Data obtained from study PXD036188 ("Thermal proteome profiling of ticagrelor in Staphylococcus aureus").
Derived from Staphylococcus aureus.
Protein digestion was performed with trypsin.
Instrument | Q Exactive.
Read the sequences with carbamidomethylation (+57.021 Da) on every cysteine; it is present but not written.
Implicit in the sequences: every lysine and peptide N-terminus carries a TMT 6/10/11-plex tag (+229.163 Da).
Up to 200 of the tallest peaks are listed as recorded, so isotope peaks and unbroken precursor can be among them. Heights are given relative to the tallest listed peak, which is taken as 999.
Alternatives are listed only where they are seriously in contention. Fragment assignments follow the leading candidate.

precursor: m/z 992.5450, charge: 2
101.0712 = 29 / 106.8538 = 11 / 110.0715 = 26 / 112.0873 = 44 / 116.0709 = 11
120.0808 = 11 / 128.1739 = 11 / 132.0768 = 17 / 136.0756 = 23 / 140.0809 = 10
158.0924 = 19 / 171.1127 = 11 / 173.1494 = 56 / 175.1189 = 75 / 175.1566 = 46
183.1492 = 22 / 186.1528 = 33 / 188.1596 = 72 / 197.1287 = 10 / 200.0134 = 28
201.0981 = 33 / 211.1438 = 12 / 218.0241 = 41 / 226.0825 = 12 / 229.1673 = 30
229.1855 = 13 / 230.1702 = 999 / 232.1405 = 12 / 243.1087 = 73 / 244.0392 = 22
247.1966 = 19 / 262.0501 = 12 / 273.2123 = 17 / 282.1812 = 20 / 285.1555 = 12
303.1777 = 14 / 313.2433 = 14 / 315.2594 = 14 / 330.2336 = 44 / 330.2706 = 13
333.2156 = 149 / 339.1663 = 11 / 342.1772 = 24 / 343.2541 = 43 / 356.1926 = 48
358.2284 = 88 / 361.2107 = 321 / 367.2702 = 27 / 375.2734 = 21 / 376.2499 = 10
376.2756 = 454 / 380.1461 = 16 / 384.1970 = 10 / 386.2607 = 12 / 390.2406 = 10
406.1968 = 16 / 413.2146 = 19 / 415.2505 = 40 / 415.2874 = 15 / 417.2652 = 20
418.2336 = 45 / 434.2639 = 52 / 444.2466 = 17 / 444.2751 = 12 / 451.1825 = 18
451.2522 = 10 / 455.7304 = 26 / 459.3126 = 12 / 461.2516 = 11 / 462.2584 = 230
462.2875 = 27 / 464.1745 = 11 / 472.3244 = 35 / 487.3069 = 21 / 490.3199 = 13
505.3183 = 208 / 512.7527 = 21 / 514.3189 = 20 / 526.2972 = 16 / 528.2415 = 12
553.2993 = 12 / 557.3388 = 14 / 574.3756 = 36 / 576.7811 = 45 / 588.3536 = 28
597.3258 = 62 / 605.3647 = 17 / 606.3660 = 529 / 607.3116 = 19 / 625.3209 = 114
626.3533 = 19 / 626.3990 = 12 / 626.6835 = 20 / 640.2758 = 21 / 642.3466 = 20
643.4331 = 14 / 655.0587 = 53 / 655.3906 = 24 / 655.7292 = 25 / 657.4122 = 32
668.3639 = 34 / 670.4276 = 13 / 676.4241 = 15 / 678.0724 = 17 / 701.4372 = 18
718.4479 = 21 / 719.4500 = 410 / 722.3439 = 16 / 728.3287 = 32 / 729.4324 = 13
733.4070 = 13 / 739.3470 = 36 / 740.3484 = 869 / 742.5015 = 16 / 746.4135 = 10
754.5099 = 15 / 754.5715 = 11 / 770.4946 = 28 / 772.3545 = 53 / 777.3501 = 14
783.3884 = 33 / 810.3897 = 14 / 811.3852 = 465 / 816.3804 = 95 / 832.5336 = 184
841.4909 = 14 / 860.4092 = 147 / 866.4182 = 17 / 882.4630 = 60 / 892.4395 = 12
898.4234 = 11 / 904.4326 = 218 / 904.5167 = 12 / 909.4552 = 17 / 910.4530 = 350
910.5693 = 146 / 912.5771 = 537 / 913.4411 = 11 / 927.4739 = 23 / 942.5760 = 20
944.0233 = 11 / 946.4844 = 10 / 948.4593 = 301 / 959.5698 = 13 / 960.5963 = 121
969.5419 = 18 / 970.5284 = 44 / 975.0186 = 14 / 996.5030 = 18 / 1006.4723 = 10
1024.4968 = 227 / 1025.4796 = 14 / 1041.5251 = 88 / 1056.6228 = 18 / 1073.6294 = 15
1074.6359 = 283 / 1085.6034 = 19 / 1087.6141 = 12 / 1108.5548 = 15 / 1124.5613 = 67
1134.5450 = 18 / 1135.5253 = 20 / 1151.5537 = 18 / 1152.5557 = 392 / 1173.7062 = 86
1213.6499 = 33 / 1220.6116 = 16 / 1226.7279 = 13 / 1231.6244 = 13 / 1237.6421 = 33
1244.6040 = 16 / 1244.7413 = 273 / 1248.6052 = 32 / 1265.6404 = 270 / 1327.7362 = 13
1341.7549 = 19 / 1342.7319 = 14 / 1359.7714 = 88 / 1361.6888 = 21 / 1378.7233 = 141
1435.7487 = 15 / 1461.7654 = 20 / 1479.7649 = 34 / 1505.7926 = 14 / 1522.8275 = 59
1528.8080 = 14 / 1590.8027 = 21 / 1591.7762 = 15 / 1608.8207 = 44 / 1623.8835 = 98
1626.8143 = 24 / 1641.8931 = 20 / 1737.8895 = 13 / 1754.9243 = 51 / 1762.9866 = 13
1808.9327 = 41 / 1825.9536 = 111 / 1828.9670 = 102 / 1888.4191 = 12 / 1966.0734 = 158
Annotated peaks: 101.0712 is immonium Q, 136.0756 is immonium Y, 171.1127 is internal AV, 230.1702 is tag ion, 243.1087 is internal NQ, 285.1555 is internal AVN, 333.2156 is a1, 342.1772 is internal VNQ, 356.1926 is internal NQI, 361.2107 is b1, 376.2756 is y1, 380.1461 is internal TYD, 413.2146 is internal AVNQ, 434.2639 is a2, 444.2466 is b2-H2O, 451.1825 is internal TYDA, 462.2584 is b2, 487.3069 is y2-H2O, 505.3183 is y2, 588.3536 is y3-H2O, 597.3258 is a3, 606.3660 is y3, 607.3116 is b3-H2O, 625.3209 is b3, 701.4372 is y4-H2O, 719.4500 is y4, 722.3439 is b4-H2O, 740.3484 is b4, 783.3884 is a5, 811.3852 is b5, 832.5336 is y5, 882.4630 is a6, 892.4395 is b6-H2O, 910.4530 is b6, 942.5760 is y6-H2O, 960.5963 is y6, 996.5030 is a7, 1024.4968 is b7, 1056.6228 is y7-H2O, 1074.6359 is y7, 1124.5613 is a8, 1134.5450 is b8-H2O, 1135.5253 is b8-NH3, 1152.5557 is b8, 1173.7062 is y8, 1226.7279 is y9-H2O, 1237.6421 is a9, 1244.7413 is y9, 1248.6052 is b9-NH3, 1265.6404 is b9, 1341.7549 is y10-H2O, 1342.7319 is y10-NH3, 1359.7714 is y10, 1361.6888 is b10-NH3, 1378.7233 is b10, 1461.7654 is b11-H2O, 1479.7649 is b11, 1505.7926 is y11-NH3, 1522.8275 is y11, 1590.8027 is b12-H2O, 1591.7762 is b12-NH3, 1608.8207 is b12, 1623.8835 is y12
Suggested sequence: MTYDAVNQIITEK
Confidence: 99%
Modified residues: only the fixed ones
Formula: C82[13C]8H148N18[15N]2O27S
Mass error: +0.1 ppm
Residues the ladder does not order: none